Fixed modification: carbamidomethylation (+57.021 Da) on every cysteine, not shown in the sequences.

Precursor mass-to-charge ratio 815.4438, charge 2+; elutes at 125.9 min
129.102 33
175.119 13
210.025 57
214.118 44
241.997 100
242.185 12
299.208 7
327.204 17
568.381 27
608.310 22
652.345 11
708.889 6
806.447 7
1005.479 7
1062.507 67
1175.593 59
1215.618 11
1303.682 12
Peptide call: GGVLKLGTEVVASEDR
Confidence: 90%
Mods: none
Calculated mass: 1628.8733 Da
Matched intensity: 56%
Source protein: Probable malate:quinone oxidoreductase 2 (mqo2, Q88NF9)
Position in protein: 411-426
Observed mass: 1628.873 Da
Order taken from the database: G1-V3, T8-D15
Ion assignments:
175.119 → y1
1005.479 → y9
1062.507 → y10
1175.593 → y11
1303.682 → y12
652.345 → y12^2+
708.889 → y13^2+
214.118 → b3
327.204 → b4
568.381 → b6
299.208 → a4
806.447 → parent-H2O^2+
242.185 → LK internal

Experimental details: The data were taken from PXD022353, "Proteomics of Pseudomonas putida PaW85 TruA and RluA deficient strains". Source species: Pseudomonas putida KT2440. Sample details: strain: PaW85 (KT2440 isogenic); material: whole cells; genotype: truA deletion; medium: M9 glucose + casamino acids; time: mid-log phase. The protease here was trypsin. The experiment used LTQ Orbitrap XL as its mass spectrometer.